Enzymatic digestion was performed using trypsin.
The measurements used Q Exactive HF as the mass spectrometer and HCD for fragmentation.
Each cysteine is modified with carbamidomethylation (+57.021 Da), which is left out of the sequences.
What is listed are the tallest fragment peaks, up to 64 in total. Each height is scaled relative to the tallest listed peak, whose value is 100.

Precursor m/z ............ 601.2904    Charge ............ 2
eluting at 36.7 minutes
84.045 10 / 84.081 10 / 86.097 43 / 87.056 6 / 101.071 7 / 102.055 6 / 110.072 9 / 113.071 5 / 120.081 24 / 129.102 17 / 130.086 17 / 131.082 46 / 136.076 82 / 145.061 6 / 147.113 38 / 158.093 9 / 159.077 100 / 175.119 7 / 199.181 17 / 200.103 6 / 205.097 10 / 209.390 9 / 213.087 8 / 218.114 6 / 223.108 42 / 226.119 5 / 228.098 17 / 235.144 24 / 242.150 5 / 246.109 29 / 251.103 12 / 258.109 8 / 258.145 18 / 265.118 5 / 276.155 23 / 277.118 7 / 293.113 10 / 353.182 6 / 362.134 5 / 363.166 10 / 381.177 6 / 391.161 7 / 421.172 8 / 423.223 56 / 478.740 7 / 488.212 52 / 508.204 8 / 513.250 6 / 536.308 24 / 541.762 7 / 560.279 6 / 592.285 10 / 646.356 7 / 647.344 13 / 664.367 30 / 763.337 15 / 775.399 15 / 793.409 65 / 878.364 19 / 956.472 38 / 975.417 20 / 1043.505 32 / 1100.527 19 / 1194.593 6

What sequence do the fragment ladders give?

Neutral mass 1200.566 Da (precursor m/z 601.2904, 2+).

Here is the y series, read from the C-terminus and starting from water plus a proton (19.018):
y1 147.113: +128.095 = K
y2 276.155: +129.042 = E
y3 423.223: +147.068 = F
y4 536.308: +113.085 = L/I
y5 664.367: +128.059 = Q
y6 793.409: +129.042 = E
y7 956.472: +163.063 = Y
y8 1043.505: +87.033 = S
y9 1100.527: +57.022 = G
Delta mass, final y ion to intact peptide (MH+): 101.05 = T

b series read N-terminus first; origin at a proton (1.007):
b2 159.077: +158.070 = a gap, perhaps A + S, or G + T
b3 246.109: +87.032 = S

The matching peptide is TGSYEQIFEK; 1200.566 Da is its calculated mass. Note that the steps do not separate L from I.

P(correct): 99%
What each peak is: {"84.045": "immonium E-H2O", "84.081": "immonium K-NH3", "86.097": "immonium L/I", "101.071": "immonium Q", "102.055": "immonium E", "120.081": "immonium F", "129.102": "y1-H2O", "130.086": "y1-NH3", "131.082": "a2", "136.076": "immonium Y", "145.061": "int GS", "147.113": "y1", "159.077": "b2", "218.114": "a3", "223.108": "int SY-CO", "228.098": "b3-H2O", "242.150": "int QI", "246.109": "b3", "251.103": "int SY", "258.109": "int EQ", "258.145": "y2-H2O", "265.118": "int YE-CO", "276.155": "y2", "277.118": "int FE", "293.113": "int YE", "391.161": "b4-H2O", "421.172": "int YEQ", "423.223": "y3", "478.740": "y7²⁺", "508.204": "int SYEQ", "513.250": "y8-H2O²⁺", "536.308": "y4", "541.762": "y9-H2O²⁺", "592.285": "p-H2O²⁺", "646.356": "y5-H2O", "647.344": "y5-NH3", "664.367": "y5", "775.399": "y6-H2O", "793.409": "y6", "956.472": "y7", "1043.505": "y8", "1100.527": "y9"}